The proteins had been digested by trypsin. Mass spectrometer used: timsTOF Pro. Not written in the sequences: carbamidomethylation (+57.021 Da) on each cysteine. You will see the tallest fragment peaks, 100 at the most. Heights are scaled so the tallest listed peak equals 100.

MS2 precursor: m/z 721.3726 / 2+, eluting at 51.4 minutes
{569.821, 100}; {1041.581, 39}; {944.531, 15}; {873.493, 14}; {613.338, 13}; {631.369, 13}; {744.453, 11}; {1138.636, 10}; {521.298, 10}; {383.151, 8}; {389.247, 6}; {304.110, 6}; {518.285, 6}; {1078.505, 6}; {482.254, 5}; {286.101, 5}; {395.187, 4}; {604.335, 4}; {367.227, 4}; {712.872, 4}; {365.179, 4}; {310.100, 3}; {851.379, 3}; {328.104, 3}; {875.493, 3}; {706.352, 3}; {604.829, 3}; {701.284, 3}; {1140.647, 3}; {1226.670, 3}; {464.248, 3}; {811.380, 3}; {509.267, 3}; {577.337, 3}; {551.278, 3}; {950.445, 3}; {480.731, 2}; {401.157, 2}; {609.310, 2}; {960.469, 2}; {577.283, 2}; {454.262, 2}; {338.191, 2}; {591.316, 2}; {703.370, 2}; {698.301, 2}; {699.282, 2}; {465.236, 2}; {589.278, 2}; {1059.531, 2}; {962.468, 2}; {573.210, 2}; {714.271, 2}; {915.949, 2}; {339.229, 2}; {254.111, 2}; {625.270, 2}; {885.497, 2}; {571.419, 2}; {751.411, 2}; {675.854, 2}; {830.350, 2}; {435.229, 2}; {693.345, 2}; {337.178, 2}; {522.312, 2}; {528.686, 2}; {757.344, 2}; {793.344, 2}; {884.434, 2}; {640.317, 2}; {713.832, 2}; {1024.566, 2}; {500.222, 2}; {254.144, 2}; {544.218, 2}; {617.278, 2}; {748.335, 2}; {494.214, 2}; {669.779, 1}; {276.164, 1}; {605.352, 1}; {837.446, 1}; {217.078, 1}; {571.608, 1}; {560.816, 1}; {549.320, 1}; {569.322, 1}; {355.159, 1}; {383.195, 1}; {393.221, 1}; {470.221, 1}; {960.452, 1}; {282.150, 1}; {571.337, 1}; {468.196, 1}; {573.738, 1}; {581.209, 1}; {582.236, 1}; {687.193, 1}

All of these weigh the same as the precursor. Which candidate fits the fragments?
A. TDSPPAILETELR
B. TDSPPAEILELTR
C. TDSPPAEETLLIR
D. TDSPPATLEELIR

TDSPPAEILELTR, labeled B. Ion matches (b and y): 10 for A, 16 for B, 11 for C and 9 for D.

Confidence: 99%
Ion assignments:
217.078  b2
276.164  y2
286.101  b3-H2O
304.110  b3
383.151  b4-H2O
389.247  y3
395.187  PPAE internal
401.157  b4
518.285  y4
521.298  y9²⁺
560.816  y10-H2O²⁺
569.821  y10²⁺
604.335  y11-H2O²⁺
604.829  y11-NH3²⁺
613.338  y11²⁺
631.369  y5
698.301  b7
744.453  y6
811.380  b8
873.493  y7
944.531  y8
1024.566  y9-NH3
1041.581  y9
1138.636  y10